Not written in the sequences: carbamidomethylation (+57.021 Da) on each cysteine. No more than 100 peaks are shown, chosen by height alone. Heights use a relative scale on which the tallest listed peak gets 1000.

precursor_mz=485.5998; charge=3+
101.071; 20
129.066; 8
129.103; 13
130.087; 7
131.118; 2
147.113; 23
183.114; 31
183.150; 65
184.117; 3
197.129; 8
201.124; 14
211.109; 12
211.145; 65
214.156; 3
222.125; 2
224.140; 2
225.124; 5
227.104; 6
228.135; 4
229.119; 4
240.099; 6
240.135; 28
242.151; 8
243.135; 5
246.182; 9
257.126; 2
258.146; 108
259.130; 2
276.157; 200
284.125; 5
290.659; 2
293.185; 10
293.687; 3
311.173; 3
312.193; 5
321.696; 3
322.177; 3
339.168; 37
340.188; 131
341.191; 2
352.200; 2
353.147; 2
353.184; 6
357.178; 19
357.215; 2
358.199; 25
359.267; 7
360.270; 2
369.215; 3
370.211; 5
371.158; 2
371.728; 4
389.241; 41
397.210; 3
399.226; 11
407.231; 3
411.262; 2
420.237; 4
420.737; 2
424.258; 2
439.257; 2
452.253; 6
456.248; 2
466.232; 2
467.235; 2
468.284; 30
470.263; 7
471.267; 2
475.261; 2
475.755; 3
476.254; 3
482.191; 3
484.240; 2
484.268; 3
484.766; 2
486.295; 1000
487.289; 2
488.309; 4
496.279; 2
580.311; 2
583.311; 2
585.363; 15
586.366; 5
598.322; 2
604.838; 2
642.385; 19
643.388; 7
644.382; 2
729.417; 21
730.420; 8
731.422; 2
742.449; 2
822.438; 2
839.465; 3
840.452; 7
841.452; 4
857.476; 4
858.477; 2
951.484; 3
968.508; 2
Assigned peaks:
- Imm-Q, 101.071
- y1-H2O, 129.103
- y1-NH3, 130.087
- y1, 147.113
- a2, 201.124
- b2-H2O, 211.109
- b2, 229.119
- y2, 246.182
- int(GPE), 284.125
- y5²⁺, 293.185
- y5²⁺+i, 293.687
- y6²⁺, 321.696
- int(PEL-H2O), 322.177
- b3-H2O, 339.168
- int(PEL), 340.188
- int(PEL)+i, 341.191
- b3, 357.178
- y3, 359.267
- y3+i, 360.270
- int(QLQ), 370.211
- int(SGPE), 371.158
- int(GPEL), 397.210
- y8-H2O²⁺, 420.237
- y8-H2O²⁺+i, 420.737
- int(PELV), 439.257
- b4-H2O, 452.253
- b4, 470.263
- b4+i, 471.267
- y4, 488.309
- b5-H2O, 580.311
- y5, 585.363
- y5+i, 586.366
- b5, 598.322
- y11-H2O²⁺, 604.838
- y6, 642.385
- y6+i, 643.388
- y7, 729.417
- y7+i, 730.420
- y7+2i, 731.422
- y8-H2O, 839.465
- y8-NH3, 840.452
- y8-NH3+i, 841.452
- y8, 857.476
- y8+i, 858.477
- y9-NH3, 968.508
Suggested sequence: EVQLQQSGPELVK
Assignment confidence: 0.99
Mods: none
Formula: C63H107N17O22
Calculated monoisotopic mass: 1453.7777 Da
Precursor mass error: -0.1 ppm
Bond coverage: 11 of 12
Measured neutral mass: 1453.778 Da

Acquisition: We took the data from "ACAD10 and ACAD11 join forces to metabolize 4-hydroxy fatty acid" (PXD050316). Source species: Homo sapiens. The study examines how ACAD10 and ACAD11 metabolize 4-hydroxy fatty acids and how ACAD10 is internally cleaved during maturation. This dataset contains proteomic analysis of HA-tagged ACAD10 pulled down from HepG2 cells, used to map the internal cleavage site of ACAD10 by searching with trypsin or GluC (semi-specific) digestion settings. Sample details: material: cell lysate affinity pull-down; extract: anti-HA pull-down. Protein digestion was performed with trypsin. These are HCD spectra acquired on Orbitrap Fusion Lumos.